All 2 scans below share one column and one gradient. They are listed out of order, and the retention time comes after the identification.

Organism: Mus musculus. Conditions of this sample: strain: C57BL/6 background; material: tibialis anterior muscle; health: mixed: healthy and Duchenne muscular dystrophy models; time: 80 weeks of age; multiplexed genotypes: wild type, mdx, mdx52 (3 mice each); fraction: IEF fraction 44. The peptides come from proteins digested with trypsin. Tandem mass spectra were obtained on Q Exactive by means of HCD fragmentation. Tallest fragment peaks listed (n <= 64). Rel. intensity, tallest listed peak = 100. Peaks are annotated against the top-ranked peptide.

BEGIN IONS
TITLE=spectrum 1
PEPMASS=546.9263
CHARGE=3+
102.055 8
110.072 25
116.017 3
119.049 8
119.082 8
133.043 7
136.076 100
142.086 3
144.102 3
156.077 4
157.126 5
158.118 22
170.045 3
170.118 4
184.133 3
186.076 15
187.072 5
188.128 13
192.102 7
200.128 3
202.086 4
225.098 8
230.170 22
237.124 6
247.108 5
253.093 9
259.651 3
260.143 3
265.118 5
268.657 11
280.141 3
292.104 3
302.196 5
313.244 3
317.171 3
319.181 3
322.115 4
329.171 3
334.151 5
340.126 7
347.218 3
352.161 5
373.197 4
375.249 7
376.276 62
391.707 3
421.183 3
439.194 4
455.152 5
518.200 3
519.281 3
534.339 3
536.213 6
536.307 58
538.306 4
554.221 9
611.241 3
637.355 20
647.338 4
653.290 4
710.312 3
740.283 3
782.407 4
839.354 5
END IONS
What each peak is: 102.055 is imm E, 110.072 is imm H, 133.043 is imm C(cam), 136.076 is imm Y, 187.072 is internal GE, 225.098 is internal HS, 230.170 is cleaved tag, 237.124 is internal YT-CO, 247.108 is internal YT-H2O, 253.093 is internal DH, 260.143 is y2-NH3^2, 265.118 is internal YT, 268.657 is y2^2, 319.181 is y3^2, 322.115 is internal DHS-H2O, 334.151 is b3-H2O, 340.126 is internal DHS, 352.161 is b3, 376.276 is y1, 391.707 is y4-H2O^2, 421.183 is b4-H2O, 439.194 is b4, 455.152 is internal DHSD, 519.281 is y2-NH3, 536.213 is b5-H2O, 536.307 is y2, 554.221 is b5, 637.355 is y3, 653.290 is b6, 710.312 is b7, 782.407 is y4-H2O, 839.354 is b8
Peptide matches:
- VDHSDVGEYTC(cam)K(tmt) (very high)
RT (min): 20.9

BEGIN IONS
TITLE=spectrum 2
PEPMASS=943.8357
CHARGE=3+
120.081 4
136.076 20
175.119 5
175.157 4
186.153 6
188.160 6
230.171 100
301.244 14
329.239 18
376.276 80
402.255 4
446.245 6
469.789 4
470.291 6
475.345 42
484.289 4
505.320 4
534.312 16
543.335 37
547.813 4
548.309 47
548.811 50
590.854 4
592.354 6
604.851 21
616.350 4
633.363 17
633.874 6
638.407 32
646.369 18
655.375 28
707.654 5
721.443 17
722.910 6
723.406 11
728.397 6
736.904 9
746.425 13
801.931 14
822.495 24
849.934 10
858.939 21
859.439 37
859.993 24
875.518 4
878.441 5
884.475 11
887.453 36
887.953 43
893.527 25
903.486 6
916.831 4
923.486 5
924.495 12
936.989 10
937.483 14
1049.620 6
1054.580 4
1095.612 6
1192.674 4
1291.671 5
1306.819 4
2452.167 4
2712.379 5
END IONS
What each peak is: 136.076 is imm Y, 230.171 is cleaved tag, 376.276 is y1, 402.255 is b3^2, 446.245 is b2, 475.345 is y2, 548.309 is b5^2, 548.811 is b5^2+i, 604.851 is b6^2, 638.407 is y3, 646.369 is b7-H2O^2, 655.375 is b7^2, 721.443 is y4-CH4SO, 728.397 is b8-NH3^2, 736.904 is b8^2, 822.495 is y5-CH4SO, 849.934 is b10-H2O^2, 858.939 is b10^2, 859.439 is y13-NH3^2, 878.441 is b11-H2O^2, 887.453 is b11^2, 887.953 is b11^2+i, 893.527 is y6-CH4SO, 936.989 is b12^2, 937.483 is b12^2+i, 1049.620 is y8-CH4SO, 1095.612 is b5
Peptide matches:
- (tmt)-SEK(tmt)YEITYEDGVATM(ox)YVK(tmt) (very high)
RT (min): 44.0